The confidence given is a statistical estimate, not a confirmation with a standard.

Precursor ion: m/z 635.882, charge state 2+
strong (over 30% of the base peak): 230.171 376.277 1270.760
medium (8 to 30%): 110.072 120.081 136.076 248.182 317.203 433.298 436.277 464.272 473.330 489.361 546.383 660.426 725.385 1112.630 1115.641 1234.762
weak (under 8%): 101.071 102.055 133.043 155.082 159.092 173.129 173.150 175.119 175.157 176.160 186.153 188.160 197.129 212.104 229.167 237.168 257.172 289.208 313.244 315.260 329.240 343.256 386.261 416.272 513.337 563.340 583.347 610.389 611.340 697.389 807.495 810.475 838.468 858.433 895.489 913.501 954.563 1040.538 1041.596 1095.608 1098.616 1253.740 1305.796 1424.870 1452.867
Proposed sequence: (tmt)-SFFNLGK(tmt)
Match confidence: 99%
Calculated mass: 1269.7487 Da | Share of listed intensity explained: 61% | Bonds covered: 6 of 6 | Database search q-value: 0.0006 | Organism: Homo sapiens
Assigned peaks:
- tag ion, 230.171
- precursor, 1270.760
- y1, 376.277
- b1, 317.203
- F immonium, 120.081
- y2, 433.298
- b4, 725.385
- b2, 464.272
- a2, 436.277
- y4, 660.426
- y3, 546.383
- b3, 611.340
- a1, 289.208
- y5, 807.495
- b5, 838.468
- a3, 583.347
- y6, 954.563
- a4, 697.389
- a5, 810.475
- y2-NH3, 416.272
- b6, 895.489

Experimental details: The sample was taken from Homo sapiens. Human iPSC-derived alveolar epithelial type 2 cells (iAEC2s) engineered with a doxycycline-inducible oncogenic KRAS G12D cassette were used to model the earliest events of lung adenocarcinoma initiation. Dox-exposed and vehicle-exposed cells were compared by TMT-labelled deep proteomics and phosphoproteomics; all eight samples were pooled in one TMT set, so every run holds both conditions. Sample conditions: strain: iPSC line with NKX2-1 GFP and SFTPC tdTomato reporters; material: iPSC-derived alveolar epithelial type 2 cells; genotype: doxycycline-inducible KRAS G12D in AAVS1; extract: whole proteome; tmt mix: doxycycline vs vehicle. The proteins had been digested by trypsin. Analysis was carried out on Q Exactive HF-X. Processing: isotope clusters collapsed and converted to charge 1; other peaks left as measured.